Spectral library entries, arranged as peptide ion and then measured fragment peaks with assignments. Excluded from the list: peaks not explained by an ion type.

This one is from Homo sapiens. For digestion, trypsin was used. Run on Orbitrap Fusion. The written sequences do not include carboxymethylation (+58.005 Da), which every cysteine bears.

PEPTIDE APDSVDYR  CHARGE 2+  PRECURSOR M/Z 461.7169
136.08(9) Y immonium
141.10(29) a2
169.10(13) b2
175.12(6) y1
185.09(8) int. PD-CO
213.09(29) int. PD
284.12(8) b3
300.12(7) int. PDS
338.18(100) y2
417.19(9) y7-H2O 2+
426.20(72) y7 2+
453.21(16) y3
514.21(14) int. PDSVD
552.27(9) y4
585.25(4) b6
639.31(41) y5
754.34(74) y6
Est. probability: 0.99

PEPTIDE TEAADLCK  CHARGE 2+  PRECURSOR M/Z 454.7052
102.05(7) E immonium
129.10(12) y1-H2O
130.09(6) y1-NH3
147.11(11) y1
159.08(6) int. AD-CO
187.07(4) int. AD
203.10(88) a2
213.09(3) b2-H2O
229.12(2) int. DL
231.10(47) b2
258.11(16) int. AAD
284.13(4) b3-H2O
290.12(5) y2-H2O
302.13(5) b3
308.13(38) y2
371.19(7) int. AADL
421.21(23) y3
461.17(4) int. ADLC
536.24(17) y4
607.27(23) y5
678.31(100) y6
789.34(6) y7-H2O
807.35(11) y7
Est. probability: 0.99

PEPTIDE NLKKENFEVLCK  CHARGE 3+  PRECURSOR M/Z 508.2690
129.10(38) y1-H2O
130.09(15) y1-NH3
147.11(21) y1
200.14(62) a2
228.13(10) b2
277.12(4) int. FE
290.12(8) y2-H2O
308.13(58) y2
421.21(37) y3
470.25(13) y11 3+
493.26(18) b8-H2O 2+
502.26(13) b8 2+
502.59(54) precursor-NH3 3+
520.28(47) y4
543.29(7) b9-NH3 2+
551.80(11) b9 2+
584.29(16) y9 2+
596.34(4) b5-NH3
613.36(5) b5
631.31(11) y5-H2O
639.33(6) y10-H2O 2+
639.82(15) y10-NH3 2+
648.33(100) y10 2+
649.32(42) y5
704.88(24) y11 2+
796.39(16) y6
910.42(10) y7
1039.47(18) y8
1149.55(6) y9-H2O
1167.56(13) y9
Est. probability: 0.99